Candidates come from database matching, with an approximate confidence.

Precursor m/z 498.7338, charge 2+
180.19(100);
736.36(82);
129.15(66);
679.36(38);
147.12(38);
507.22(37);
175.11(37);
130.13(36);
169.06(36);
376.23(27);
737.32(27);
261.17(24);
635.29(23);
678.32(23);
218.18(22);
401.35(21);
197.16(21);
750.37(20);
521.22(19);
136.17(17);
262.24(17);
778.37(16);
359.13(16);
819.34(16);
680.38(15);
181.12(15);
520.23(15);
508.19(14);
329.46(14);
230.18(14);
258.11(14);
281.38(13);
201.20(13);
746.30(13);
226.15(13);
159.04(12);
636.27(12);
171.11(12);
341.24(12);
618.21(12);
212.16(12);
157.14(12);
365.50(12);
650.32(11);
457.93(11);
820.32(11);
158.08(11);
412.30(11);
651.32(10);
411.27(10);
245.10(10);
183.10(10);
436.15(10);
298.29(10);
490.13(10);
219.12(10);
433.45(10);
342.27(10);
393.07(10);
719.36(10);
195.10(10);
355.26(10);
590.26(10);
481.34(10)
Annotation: y1 = 175.11, y3 = 376.23, y4 = 507.22, y5 = 635.29, y6 = 736.36, b2 = 261.17, y1-H2O = 157.14, y6-NH3 = 719.36, y2-NH3 or y4-H2O 2+ = 245.10, y4 M+1 = 508.19, y5 M+1 = 636.27, y6 M+1 = 737.32
Proposed peptide: LM[+15.9949]TQMNSR
Confidence in the match: 99%
Alternatives: none found
Modifications: oxidation on M2
Monoisotopic mass: 995.4528 Da
Error: +0.2 ppm
Bonds covered: 5 of 7
From protein: Hydroxysteroid dehydrogenase-like protein 2 (Hsdl2, Q2TPA8)

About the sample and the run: The sample analysed here came from Mus musculus. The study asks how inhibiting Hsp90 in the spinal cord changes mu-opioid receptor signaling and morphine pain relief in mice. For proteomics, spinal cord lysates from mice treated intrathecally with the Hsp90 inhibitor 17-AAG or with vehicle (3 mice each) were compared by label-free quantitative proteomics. Sample details: material: spinal cord lysate; extract: SDS-PAGE gel slice, in-gel trypsin digest. Analysis was carried out on Orbitrap Fusion Lumos. Fragment tolerance: 0.5 m/z.